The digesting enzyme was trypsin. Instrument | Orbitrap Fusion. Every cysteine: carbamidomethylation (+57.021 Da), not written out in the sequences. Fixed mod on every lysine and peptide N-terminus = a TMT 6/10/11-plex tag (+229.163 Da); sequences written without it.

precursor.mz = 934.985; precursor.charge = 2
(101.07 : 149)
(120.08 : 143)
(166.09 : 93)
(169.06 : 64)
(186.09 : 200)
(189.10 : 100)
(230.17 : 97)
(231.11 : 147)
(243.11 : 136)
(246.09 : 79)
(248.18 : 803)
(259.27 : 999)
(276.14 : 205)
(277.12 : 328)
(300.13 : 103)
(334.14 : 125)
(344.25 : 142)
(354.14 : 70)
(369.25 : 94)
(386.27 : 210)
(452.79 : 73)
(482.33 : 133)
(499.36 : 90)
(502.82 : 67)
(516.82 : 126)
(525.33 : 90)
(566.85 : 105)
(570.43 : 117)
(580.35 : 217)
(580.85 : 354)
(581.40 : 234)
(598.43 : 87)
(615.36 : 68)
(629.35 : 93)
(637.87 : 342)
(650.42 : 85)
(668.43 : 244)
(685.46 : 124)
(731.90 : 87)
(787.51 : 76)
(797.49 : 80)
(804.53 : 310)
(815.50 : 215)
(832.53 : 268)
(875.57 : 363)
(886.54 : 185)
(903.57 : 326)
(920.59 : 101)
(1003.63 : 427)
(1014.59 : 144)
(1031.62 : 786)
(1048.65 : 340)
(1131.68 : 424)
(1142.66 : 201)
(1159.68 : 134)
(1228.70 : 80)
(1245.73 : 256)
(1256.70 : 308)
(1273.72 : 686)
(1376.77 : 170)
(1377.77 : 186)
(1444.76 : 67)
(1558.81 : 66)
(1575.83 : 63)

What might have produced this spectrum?
RLVSFAQQNMGGGQF
Reliability: 99%

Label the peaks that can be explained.
101.07 -> Imm-Q | 120.08 -> Imm-F | 166.09 -> y1+ | 186.09 -> int GQ | 230.17 -> tag ion | 243.11 -> int QN | 246.09 -> int NM | 276.14 -> y2-H2O+ | 277.12 -> y2-NH3+ | 300.13 -> int GGGQ | 334.14 -> y3-NH3+ | 386.27 -> b1+ | 482.33 -> b2-NH3+ | 499.36 -> b2+ | 570.43 -> a3+ | 580.35 -> b8++ | 581.40 -> b3-NH3+ | 598.43 -> b3+ | 668.43 -> b4-NH3+ | 685.46 -> b4+ | 804.53 -> a5+ | 815.50 -> b5-NH3+ | 832.53 -> b5+ | 875.57 -> a6+ | 886.54 -> b6-NH3+ | 903.57 -> b6+ | 1003.63 -> a7+ | 1014.59 -> b7-NH3+ | 1031.62 -> b7+ | 1131.68 -> a8+ | 1142.66 -> b8-NH3+ | 1159.68 -> b8+ | 1245.73 -> a9+ | 1256.70 -> b9-NH3+ | 1273.72 -> b9+ | 1444.76 -> b11-NH3+ | 1558.81 -> b13-NH3+ | 1575.83 -> b13+